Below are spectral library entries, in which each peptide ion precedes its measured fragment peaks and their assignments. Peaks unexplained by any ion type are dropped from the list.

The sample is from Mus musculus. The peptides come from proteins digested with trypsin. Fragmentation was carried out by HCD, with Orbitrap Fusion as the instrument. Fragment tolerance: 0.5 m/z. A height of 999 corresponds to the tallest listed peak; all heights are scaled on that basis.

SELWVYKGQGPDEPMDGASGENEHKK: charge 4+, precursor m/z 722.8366
#1 136.1=386 Y immonium
#2 147.2=135 y1
#3 159.2=264 W immonium
#4 189.2=429 a2
#5 217.2=999 b2
#6 258.2=190 y2-NH3
#7 464.9=194 y8²⁺
#8 467.5=123 y13³⁺
#9 488.4=151 a4
#10 516.3=172 b4
#11 529.1=208 y10²⁺
#12 691.6=154 y13-H2O²⁺
#13 700.5=641 y13²⁺
#14 871.2=241 y16²⁺
#15 891.8=459 y24³⁺
#16 899.7=372 y17²⁺
#17 928.5=270 y8
#18 963.7=242 y18²⁺ or b8
#19 992.2=427 y19²⁺
#20 1056.6=342 y10
#21 1057.6=176 y10 M+1
#22 1137.8=249 y21²⁺
#23 1171.5=158 y11
#24 1172.6=128 y11 M+1
Match probability: 0.99